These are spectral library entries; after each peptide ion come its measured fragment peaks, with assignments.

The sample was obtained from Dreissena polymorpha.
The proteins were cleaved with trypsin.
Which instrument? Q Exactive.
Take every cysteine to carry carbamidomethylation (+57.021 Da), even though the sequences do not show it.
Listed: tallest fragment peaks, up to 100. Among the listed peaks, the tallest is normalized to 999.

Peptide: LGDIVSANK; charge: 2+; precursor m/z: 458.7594
70.066	224	?
72.081	312	Imm-V
74.061	100	?
84.045	97	?
84.081	333	Imm-K-NH3
86.097	999	Imm-L/I
87.056	42	Imm-N
88.040	24	Imm-D
100.076	14	?
101.071	86	?
102.056	55	?
104.053	68	?
110.072	129	?
112.087	25	?
113.071	13	?
115.087	44	?
120.081	110	?
127.050	22	?
127.086	91	?
129.065	13	?
129.102	490	y1-H2O
130.086	84	y1-NH3
136.076	84	?
140.071	20	?
143.118	54	a2
147.113	171	y1
155.045	16	?
157.096	15	?
158.093	47	?
159.076	19	?
159.092	15	?
169.097	18	?
171.113	66	b2
172.072	107	?
173.128	16	?
175.119	186	?
183.113	21	?
183.149	43	?
185.092	20	?
185.165	40	?
186.124	43	?
187.144	198	?
197.128	15	?
201.123	70	?
203.103	45	?
211.144	14	?
213.087	15	?
214.155	15	?
215.139	50	?
226.119	68	?
228.134	26	?
232.141	19	?
237.124	22	?
240.135	26	?
240.171	20	?
244.129	22	y2-NH3
246.156	646	?
258.144	18	a3
260.196	17	?
261.155	52	y2
284.126	16	?
286.139	157	b3
288.203	15	?
299.062	13	?
332.193	24	y3
344.691	20	?
371.228	15	internal-IVSA
387.272	17	?
419.225	84	y4
426.206	17	?
436.785	24	?
441.212	23	?
498.244	21	?
516.313	46	?
517.317	57	?
518.292	100	y5
548.013	15	?
571.808	18	?
591.325	41	?
628.343	20	?
631.378	21	y6
633.319	20	?
644.370	21	?
645.379	72	?
646.374	20	?
688.384	57	?
746.405	18	y7
803.424	47	y8
Est. probability: 99%

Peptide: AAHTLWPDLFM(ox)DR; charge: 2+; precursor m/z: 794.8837
110.072	800	Imm-H
120.081	79	Imm-F
129.103	85	?
133.043	17	?
136.076	24	?
138.067	32	?
147.113	21	?
158.092	24	y1-NH3
159.091	51	Imm-W
166.098	25	?
175.119	391	y1
193.109	35	?
194.093	25	?
195.088	81	?
209.104	85	internal-AH
211.120	20	internal-HT-CO
212.900	129	?
213.086	23	internal-PD
221.104	108	internal-HT-H2O
225.098	66	?
236.152	23	?
237.099	17	?
239.088	18	?
239.114	382	internal-HT
252.144	18	a3
258.158	26	?
262.130	293	b3-H2O
280.141	643	b3
290.158	34	?
292.139	34	internal-AHT-H2O
294.118	25	?
306.193	63	?
310.152	28	internal-AHT
316.176	18	?
331.149	22	?
334.186	32	internal-HTL-H2O
335.183	57	?
336.166	72	?
337.162	135	?
352.197	31	internal-HTL
353.194	37	a4
363.178	425	b4-H2O
381.188	520	b4
448.268	123	?
450.247	34	?
466.279	130	a5
476.263	473	b5-H2O
492.271	22	?
494.273	319	b5
510.286	24	?
520.256	74	y4-CH4SO
538.279	32	internal-HTLW
584.254	19	y4
609.310	20	?
633.336	382	y5-CH4SO
636.362	78	?
637.353	26	?
652.355	65	a6
662.342	107	b6-H2O
680.348	123	b6
682.835	117	?
683.340	119	?
692.336	23	?
697.335	273	y5
714.848	101	y11-H2O++
715.349	103	y11-H2O++ isotope
723.851	20	y11++
730.392	62	?
748.360	83	y6-CH4SO
753.885	59	?
785.874	34	precursor-H2O++
817.390	55	?
828.384	27	?
845.417	999	y7-CH4SO
874.415	23	b8-H2O
892.395	27	y7-NH3
909.415	700	y7
1005.518	26	b9
1014.477	32	?
1031.495	711	y8-CH4SO
1079.502	24	?
1095.495	425	y8
1144.581	459	y9-CH4SO
1146.609	27	?
1208.576	211	y9
1209.597	121	?
1227.616	31	?
1245.625	408	y10-CH4SO
1255.618	34	?
1278.639	21	?
1291.601	25	?
1309.622	158	y10
Est. probability: 99%

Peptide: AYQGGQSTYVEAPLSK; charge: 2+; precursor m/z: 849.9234
120.081	23	?
129.102	149	y1-H2O
130.086	35	y1-NH3
136.075	514	Imm-Y
138.055	27	?
141.065	19	?
147.112	84	y1
158.092	22	internal-QG-CO
169.060	18	?
169.133	111	?
175.119	135	?
181.097	26	?
183.149	60	internal-PL-CO
186.087	115	internal-QG
195.111	28	?
197.128	26	?
198.087	27	internal-QS-H2O
207.112	538	a2
211.143	25	internal-PL
213.625	31	?
213.649	40	?
216.098	21	internal-QS
216.134	70	y2-H2O
226.117	16	?
228.134	20	?
234.144	304	y2
235.107	193	b2
243.109	140	internal-QGG
247.106	19	internal-TY-H2O
252.133	20	?
265.118	61	internal-TY
292.129	132	internal-YQ
298.175	98	internal-PLS
314.144	24	?
326.143	22	?
327.165	26	?
347.228	20	y3
349.151	24	internal-YQG
353.154	63	?
354.141	160	?
363.164	78	b3
369.210	23	internal-APLS
371.165	71	internal-QGGQ
377.145	71	?
420.187	57	b4
426.268	64	y4-H2O
441.169	29	?
444.281	999	y4
477.209	31	b5
494.231	19	?
497.308	62	y5-H2O
506.200	22	?
515.318	431	y5
524.210	21	?
599.348	21	?
626.347	66	y6-H2O
644.363	231	y6
719.372	67	?
719.707	33	?
721.418	72	?
723.861	63	y14-H2O++
743.428	173	y7
751.725	195	?
752.058	180	?
752.393	88	?
827.962	82	?
828.448	57	?
840.931	23	?
872.461	22	?
906.494	204	y8
915.487	20	?
915.978	65	?
980.492	91	?
985.394	20	?
1007.541	129	y9
1030.037	86	?
1078.556	89	?
1094.570	258	y10
1116.609	32	?
1127.584	30	?
1205.605	24	y11-NH3
1222.620	64	y11
1223.638	22	?
1279.665	98	?
1336.669	297	y13
1447.695	26	b14-H2O
Est. probability: 99%